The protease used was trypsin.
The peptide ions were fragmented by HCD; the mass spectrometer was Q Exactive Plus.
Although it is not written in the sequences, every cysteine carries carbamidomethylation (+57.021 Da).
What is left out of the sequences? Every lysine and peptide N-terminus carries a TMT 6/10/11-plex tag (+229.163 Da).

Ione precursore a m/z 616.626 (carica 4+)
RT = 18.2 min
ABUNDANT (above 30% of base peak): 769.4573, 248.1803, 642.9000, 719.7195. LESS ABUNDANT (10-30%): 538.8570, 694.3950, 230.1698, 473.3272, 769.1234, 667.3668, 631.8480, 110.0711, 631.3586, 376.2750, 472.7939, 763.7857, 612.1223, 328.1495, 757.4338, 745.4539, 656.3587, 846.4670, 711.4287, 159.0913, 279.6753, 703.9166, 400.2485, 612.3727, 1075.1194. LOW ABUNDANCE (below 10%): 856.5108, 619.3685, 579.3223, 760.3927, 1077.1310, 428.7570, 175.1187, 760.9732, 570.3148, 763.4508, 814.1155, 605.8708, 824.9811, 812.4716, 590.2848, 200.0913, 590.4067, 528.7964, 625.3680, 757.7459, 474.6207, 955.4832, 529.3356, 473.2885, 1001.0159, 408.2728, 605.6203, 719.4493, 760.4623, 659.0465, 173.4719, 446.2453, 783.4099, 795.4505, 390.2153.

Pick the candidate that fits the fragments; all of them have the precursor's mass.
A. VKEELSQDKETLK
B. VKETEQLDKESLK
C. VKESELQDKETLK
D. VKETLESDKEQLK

The answer is A.

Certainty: 0.99
Fragment assignments: y1 (376.2750); y3 (590.4067); y4 (719.4493); y5++ (538.8570); y8++ (703.9166); y9++ (760.4623); y10++ (824.9811); b3++ (408.2728); b4++ (472.7939); b5++ (529.3356); b8++ (694.3950); b10+++ (625.3680); b11+++ (659.0465); precursor-H2O++++ (612.1223); precursor-NH3++++ (612.3727); whole tag (230.1698)